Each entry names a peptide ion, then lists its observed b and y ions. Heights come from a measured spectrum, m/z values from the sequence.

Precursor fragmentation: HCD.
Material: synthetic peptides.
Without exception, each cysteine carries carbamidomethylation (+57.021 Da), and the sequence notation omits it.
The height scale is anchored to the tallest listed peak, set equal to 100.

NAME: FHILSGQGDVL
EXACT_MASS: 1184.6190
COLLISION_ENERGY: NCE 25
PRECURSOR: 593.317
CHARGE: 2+
132.102 ... 38 = y1
231.170 ... 26 = y2
285.135 ... 8 = b2
392.211 ... 9 = b7++
398.219 ... 9 = b3
478.235 ... 29 = b9++
511.303 ... 15 = b4
527.769 ... 22 = b10++
598.335 ... 11 = b5
783.415 ... 12 = b7
840.436 ... 9 = b8
955.463 ... 100 = b9
1054.532 ... 40 = b10
//

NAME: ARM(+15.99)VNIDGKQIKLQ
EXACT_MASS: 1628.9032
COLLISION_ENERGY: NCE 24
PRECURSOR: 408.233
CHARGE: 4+
147.076 ... 10 = y1
188.094 ... 19 = b3++
228.146 ... 12 = b2
237.628 ... 2 = b4++
260.160 ... 8 = y2
294.650 ... 24 = b5++
348.213 ... 4 = y9+++
351.192 ... 3 = b6++
375.181 ... 36 = b3
379.250 ... 3 = y6++
386.228 ... 1 = y10+++
388.255 ... 6 = y3
407.761 ... 50 = y7++
465.274 ... 100 = y8++
474.249 ... 37 = b4
501.340 ... 9 = y4
520.296 ... 3 = y13+++
521.816 ... 55 = y9++
578.838 ... 21 = y10++
588.292 ... 40 = b5
621.835 ... 2 = b11++
628.372 ... 2 = y11++
629.398 ... 10 = y5
701.376 ... 1 = b6
814.515 ... 2 = y7
929.541 ... 4 = y8
//

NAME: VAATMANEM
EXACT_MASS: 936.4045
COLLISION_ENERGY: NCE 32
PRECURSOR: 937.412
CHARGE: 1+
150.058 ... 11 = y1
171.113 ... 89 = b2
242.150 ... 84 = b3
279.101 ... 18 = y2
343.198 ... 100 = b4
393.144 ... 39 = y3
464.181 ... 16 = y4
474.238 ... 66 = b5
545.275 ... 36 = b6
595.221 ... 9 = y5
659.318 ... 20 = b7
788.361 ... 26 = b8
//

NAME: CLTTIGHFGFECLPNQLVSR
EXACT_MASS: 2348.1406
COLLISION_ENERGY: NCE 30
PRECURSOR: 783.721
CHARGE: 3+
175.119 ... 3 = y1
262.151 ... 7 = y2
274.122 ... 20 = b2
361.219 ... 7 = y3
375.170 ... 10 = b3
407.233 ... 23 = y7++
463.775 ... 2 = y8++
474.303 ... 7 = y4
476.217 ... 2 = b4
602.362 ... 5 = y5
632.295 ... 3 = b11++
712.310 ... 4 = b12++
716.405 ... 9 = y6
783.382 ... 4 = b7
813.458 ... 100 = y7
852.420 ... 4 = y14++
880.930 ... 7 = y15++
926.542 ... 9 = y8
930.450 ... 2 = b8
937.473 ... 4 = y16++
987.472 ... 2 = b9
987.996 ... 7 = y17++
1038.520 ... 26 = y18++
1086.572 ... 9 = y9
1095.062 ... 2 = y19++
1134.540 ... 3 = b10
1215.615 ... 4 = y10
1263.583 ... 8 = b11
1362.683 ... 1 = y11
1419.705 ... 5 = y12
1423.613 ... 4 = b12
1536.697 ... 3 = b13
1566.773 ... 3 = y13
//

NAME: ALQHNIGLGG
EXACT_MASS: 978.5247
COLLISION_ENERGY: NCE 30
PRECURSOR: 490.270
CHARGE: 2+
133.061 ... 88 = y2
185.128 ... 9 = b2
246.145 ... 13 = y3
303.166 ... 4 = y4
313.187 ... 2 = b3
339.190 ... 2 = b6++
367.701 ... 14 = b7++
424.243 ... 2 = b8++
450.246 ... 7 = b4
452.754 ... 1 = b9++
530.293 ... 1 = y6
564.289 ... 24 = b5
667.352 ... 2 = y7
677.373 ... 23 = b6
734.394 ... 100 = b7
795.411 ... 4 = y8
847.478 ... 29 = b8
//

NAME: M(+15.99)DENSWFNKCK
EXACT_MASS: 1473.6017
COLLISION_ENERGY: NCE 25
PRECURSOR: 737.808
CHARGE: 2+
147.113 ... 50 = y1
263.070 ... 50 = b2
307.143 ... 75 = y2
392.112 ... 50 = b3
506.155 ... 25 = b4
549.281 ... 50 = y4
593.187 ... 25 = b5
606.777 ... 100 = y9++
696.350 ... 100 = y5
882.429 ... 25 = y6
969.461 ... 50 = y7
1083.504 ... 50 = y8
//

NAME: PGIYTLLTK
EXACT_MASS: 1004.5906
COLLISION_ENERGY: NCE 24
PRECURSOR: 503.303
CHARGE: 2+
147.113 ... 17 = y1
155.081 ... 58 = b2
248.160 ... 27 = y2
268.166 ... 39 = b3
361.245 ... 10 = y3
426.265 ... 4 = y7++
431.229 ... 9 = b4
474.329 ... 6 = y4
575.376 ... 29 = y5
645.361 ... 9 = b6
738.440 ... 79 = y6
758.445 ... 13 = b7
851.524 ... 46 = y7
859.492 ... 5 = b8
908.545 ... 100 = y8
//

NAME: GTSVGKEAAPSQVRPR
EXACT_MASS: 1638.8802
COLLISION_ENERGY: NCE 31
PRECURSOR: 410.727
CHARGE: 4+
159.076 ... 10 = b2
175.119 ... 4 = y1
272.172 ... 11 = y2
280.500 ... 10 = y7+++
328.204 ... 1 = y5++
371.720 ... 11 = y6++
401.209 ... 1 = b9++
413.570 ... 5 = y11+++
420.246 ... 100 = y7++
428.273 ... 1 = y3
432.577 ... 15 = y12+++
455.764 ... 27 = y8++
465.600 ... 6 = y13+++
489.263 ... 2 = b15+++
491.283 ... 48 = y9++
494.611 ... 18 = y14+++
555.804 ... 62 = y10++
619.852 ... 5 = y11++
648.363 ... 37 = y12++
659.336 ... 2 = b7
730.373 ... 3 = b8
742.432 ... 2 = y6
839.485 ... 4 = y7
//

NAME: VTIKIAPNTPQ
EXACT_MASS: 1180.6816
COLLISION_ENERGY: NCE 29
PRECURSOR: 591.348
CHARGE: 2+
147.076 ... 7 = y1
201.123 ... 4 = b2
244.129 ... 100 = y2
345.177 ... 6 = y3
442.302 ... 2 = b4
469.787 ... 2 = b9++
555.386 ... 6 = b5
556.273 ... 9 = y5
626.424 ... 14 = b6
627.310 ... 2 = y6
837.519 ... 3 = b8
868.489 ... 1 = y8
938.567 ... 11 = b9
981.573 ... 1 = y9
//

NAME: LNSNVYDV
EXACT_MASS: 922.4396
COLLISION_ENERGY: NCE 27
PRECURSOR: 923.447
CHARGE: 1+
228.134 ... 10 = b2
396.177 ... 9 = y3
429.209 ... 28 = b4
528.278 ... 100 = b5
691.341 ... 23 = b6
806.368 ... 23 = b7
//

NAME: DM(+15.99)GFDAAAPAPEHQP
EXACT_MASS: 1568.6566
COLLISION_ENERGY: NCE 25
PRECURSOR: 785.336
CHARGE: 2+
263.070 ... 14 = b2
320.091 ... 12 = b3
381.188 ... 5 = y3
467.159 ... 11 = b4
582.186 ... 11 = b5
607.283 ... 35 = y5
653.224 ... 15 = b6
724.261 ... 24 = b7
727.804 ... 8 = b14++
775.373 ... 100 = y7
795.298 ... 37 = b8
846.410 ... 38 = y8
892.351 ... 2 = b9
917.448 ... 22 = y9
963.388 ... 6 = b10
988.485 ... 12 = y10
1103.512 ... 17 = y11
1250.580 ... 2 = y12
1307.601 ... 7 = y13
//

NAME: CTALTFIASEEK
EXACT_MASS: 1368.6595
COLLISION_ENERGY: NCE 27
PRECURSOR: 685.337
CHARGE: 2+
147.113 ... 5 = y1
262.086 ... 46 = b2
276.155 ... 6 = y2
333.123 ... 71 = b3
405.198 ... 5 = y3
446.207 ... 15 = b4
492.230 ... 19 = y4
547.254 ... 5 = b5
563.267 ... 33 = y5
676.351 ... 55 = y6
694.323 ... 3 = b6
807.407 ... 2 = b7
823.420 ... 48 = y7
924.467 ... 100 = y8
1037.551 ... 49 = y9
1108.589 ... 68 = y10
1209.636 ... 8 = y11
//